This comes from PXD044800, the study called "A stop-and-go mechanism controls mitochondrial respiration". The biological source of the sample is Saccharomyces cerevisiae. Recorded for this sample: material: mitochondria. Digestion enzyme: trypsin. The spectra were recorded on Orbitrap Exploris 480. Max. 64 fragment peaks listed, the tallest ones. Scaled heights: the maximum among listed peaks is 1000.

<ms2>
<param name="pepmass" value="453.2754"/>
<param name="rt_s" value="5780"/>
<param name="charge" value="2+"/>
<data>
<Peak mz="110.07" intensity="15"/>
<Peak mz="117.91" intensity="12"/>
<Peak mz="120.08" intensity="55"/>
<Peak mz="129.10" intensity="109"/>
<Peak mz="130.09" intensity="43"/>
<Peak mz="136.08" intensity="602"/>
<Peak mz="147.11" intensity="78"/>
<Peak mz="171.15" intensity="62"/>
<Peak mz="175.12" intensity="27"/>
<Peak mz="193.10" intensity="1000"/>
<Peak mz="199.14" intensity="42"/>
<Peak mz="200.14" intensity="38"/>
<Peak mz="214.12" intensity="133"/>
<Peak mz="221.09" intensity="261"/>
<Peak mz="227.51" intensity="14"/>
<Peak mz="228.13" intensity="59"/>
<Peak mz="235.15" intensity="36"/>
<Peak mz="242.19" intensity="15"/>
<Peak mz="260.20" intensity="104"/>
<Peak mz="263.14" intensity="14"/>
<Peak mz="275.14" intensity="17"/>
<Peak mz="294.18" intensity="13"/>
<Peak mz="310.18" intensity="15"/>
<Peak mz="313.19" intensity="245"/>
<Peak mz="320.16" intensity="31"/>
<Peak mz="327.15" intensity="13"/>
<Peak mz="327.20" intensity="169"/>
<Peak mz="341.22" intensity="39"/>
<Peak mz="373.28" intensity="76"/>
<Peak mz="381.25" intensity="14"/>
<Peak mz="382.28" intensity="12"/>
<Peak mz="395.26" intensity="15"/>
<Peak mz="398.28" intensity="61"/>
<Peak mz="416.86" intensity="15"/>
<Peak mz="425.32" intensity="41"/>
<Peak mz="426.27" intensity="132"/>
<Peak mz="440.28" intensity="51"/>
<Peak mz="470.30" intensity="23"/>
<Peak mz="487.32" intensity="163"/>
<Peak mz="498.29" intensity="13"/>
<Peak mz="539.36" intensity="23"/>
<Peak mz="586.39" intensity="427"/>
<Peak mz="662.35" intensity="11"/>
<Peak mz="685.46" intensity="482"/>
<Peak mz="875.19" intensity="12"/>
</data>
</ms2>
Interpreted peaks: y1+ (147.11); y2+ (260.20); y3+ (373.28); y4+ (487.32); y5+ (586.39); y6+ (685.46); b2+ (221.09); b3+ (320.16); y1-H2O+ (129.10); y1-NH3+ (130.09); y2-H2O+ (242.19); y4-NH3+ (470.30); a2+ (193.10); int(VV-CO) (171.15); int(VV) (199.14); int(NL-CO) (200.14); int(VN) (214.12); int(NL) (228.13); int(YV-CO) (235.15); int(YV) (263.14); int(VVN) (313.19); int(VNL) (327.20); int(NLL) (341.22); int(VVNL) (426.27); Imm-Y (136.08)
Peptide: GYVVNLLK, probability 99%
Mods: none; Error: -2.2 ppm; Bond coverage: 6 of 7; Cleavage: one end was not made by the enzyme; Order not fixed by the main ion series: G1-Y2